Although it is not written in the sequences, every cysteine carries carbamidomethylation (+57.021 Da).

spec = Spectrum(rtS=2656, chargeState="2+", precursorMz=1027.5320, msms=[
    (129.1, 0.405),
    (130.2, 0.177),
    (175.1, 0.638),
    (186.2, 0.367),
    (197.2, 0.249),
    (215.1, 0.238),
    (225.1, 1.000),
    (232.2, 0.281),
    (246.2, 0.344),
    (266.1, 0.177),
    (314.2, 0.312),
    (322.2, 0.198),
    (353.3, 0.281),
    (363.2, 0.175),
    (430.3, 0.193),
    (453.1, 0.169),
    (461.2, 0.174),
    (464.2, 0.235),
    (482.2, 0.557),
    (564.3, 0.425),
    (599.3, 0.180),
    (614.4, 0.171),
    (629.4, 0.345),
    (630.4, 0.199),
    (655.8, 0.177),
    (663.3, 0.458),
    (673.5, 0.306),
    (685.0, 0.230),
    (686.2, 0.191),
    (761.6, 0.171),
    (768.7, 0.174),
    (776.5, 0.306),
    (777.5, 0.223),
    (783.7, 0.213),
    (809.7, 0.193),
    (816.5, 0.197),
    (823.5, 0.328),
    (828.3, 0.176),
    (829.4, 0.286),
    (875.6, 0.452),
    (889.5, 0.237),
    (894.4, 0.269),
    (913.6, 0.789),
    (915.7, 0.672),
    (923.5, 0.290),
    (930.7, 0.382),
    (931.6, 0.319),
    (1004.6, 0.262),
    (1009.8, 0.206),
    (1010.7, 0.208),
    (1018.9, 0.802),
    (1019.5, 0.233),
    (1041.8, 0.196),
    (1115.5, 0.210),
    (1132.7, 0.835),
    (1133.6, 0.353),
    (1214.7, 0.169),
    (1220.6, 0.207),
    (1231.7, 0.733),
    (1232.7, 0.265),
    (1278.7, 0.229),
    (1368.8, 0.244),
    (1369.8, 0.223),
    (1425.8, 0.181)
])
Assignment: SHKEFGHVQEVIVQNFR
Confidence: confident
Formula: C92H140N28O26 | Monoisotopic mass: 2053.0494 Da | Precursor mass error: +0.0 ppm | Matched intensity: 54% | Bond coverage: 14 of 16 | Neutral mass: 2053.049 Da | Order taken from the database: S1-H2, Q14-N15
Fragment assignments:
y1 175.1
a2 197.2
b2 225.1
y2 322.2
b3 353.3
b4-H2O 464.2
b4 482.2
y4 564.3
b5 629.4
y5 663.3
y11^2+ 685.0
b6 686.2
y6 776.5
b7 823.5
y7 875.6
y15^2+ 915.7
y8 1004.6
p-H2O^2+ 1018.9
y9 1132.7
y9 M+1 1133.6
y10-NH3 1214.7
y10 1231.7
y10 M+1 1232.7
b11 1278.7
y11 1368.8
y11 M+1 1369.8
y12 1425.8

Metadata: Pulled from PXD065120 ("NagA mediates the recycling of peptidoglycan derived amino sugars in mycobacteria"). Organism of origin: Mycolicibacterium smegmatis. Recorded for this sample: material: whole cells; medium: Middlebrook 7H9; time: mid-exponential phase (OD600 0.8); genotype: wild type. Proteins were digested with trypsin. What were the spectra measured on? Orbitrap Fusion. Low-resolution MS/MS; allow 0.5 m/z on fragment masses.